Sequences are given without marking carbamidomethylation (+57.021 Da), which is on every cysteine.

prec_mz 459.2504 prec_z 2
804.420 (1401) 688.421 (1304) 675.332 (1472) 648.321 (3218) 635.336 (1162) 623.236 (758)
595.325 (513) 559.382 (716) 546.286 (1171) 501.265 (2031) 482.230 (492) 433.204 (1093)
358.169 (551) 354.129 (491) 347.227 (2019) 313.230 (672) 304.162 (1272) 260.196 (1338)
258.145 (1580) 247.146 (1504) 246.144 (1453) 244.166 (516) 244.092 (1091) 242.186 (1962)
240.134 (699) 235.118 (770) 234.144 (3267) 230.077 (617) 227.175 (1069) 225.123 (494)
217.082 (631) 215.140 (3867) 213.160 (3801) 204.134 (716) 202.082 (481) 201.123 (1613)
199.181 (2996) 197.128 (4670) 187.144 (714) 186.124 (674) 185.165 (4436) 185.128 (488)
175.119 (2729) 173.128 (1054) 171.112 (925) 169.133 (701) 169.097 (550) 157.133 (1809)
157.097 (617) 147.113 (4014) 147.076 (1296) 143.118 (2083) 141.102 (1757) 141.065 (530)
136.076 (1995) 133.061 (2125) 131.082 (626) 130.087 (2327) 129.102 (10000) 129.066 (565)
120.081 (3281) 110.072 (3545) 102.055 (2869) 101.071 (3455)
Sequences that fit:
1. NDEVLLSK | 75%
Precursor neutral mass: 916.486 Da
Labelled peaks: immonium E 102.055; y1-H2O 129.102; y1-NH3 130.087; y1 147.113; a2 202.082; b2 230.077; y2 234.144; y3 347.227; y5 559.382; y6 688.421

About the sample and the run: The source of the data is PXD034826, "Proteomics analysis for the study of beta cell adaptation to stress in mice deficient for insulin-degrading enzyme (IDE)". Sample source (organism): Mus musculus. The sample: strain: NOD; material: pancreatic islets. Cleavage enzyme: trypsin. The mass spectrometer used for acquisition was timsTOF. Fragment peaks have been charge-reduced to 1+ wherever their charge could be determined.